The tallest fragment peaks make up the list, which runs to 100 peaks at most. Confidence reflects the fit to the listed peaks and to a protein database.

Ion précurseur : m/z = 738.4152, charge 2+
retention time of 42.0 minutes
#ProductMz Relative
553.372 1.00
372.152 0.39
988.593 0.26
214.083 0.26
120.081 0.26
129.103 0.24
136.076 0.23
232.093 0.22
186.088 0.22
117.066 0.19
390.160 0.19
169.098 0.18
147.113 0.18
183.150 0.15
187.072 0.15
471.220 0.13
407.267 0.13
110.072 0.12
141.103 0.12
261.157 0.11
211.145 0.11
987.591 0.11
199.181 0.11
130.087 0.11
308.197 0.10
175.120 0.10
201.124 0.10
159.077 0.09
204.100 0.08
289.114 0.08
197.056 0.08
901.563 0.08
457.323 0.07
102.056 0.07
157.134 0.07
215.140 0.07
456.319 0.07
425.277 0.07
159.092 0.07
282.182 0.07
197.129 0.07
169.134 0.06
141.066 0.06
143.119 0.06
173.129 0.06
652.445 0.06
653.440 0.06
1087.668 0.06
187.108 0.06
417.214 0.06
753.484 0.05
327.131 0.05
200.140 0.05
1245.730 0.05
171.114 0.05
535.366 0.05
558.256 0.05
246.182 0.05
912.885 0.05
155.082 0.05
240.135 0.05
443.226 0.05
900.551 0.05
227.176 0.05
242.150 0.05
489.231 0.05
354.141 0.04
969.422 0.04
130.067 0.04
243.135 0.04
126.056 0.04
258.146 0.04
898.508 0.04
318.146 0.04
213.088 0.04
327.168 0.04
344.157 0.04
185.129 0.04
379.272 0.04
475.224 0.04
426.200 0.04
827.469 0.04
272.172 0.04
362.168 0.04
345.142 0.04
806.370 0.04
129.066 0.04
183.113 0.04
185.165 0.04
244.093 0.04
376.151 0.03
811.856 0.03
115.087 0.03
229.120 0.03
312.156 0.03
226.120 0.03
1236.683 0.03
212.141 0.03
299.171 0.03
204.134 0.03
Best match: [+57.0215]-SSGTVSFTVPPLVK
Reliability: 0.75
Observed mass: 1474.816 Da
Marked peaks: y1 +K at 147.11; y2 +V at 246.18; y4 +PL at 456.32; y5 +P at 553.37; y6 +V at 652.45; y7 +T at 753.48; y8 +F at 900.55; y9 +S at 987.59; b2 +[+57.0215]-SS at 232.09; b3 +G at 289.11; b4 +T at 390.16; b5 +V at 489.23; y1-H2O at 129.10; y1-NH3 at 130.09; b2-H2O at 214.08; b4-H2O at 372.15; b5-H2O at 471.22; b6-H2O at 558.26; b8-H2O at 806.37; a1 at 117.07; a2 at 204.10; a4 at 362.17; internal-GTV-H2O at 240.14; internal-GTV at 258.15; internal-PPL at 308.20; internal-VPPL at 407.27; immonium F at 120.08

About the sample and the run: Sample details: material: dried whole insect powder. The protease used was trypsin. Measured on Q Exactive HF.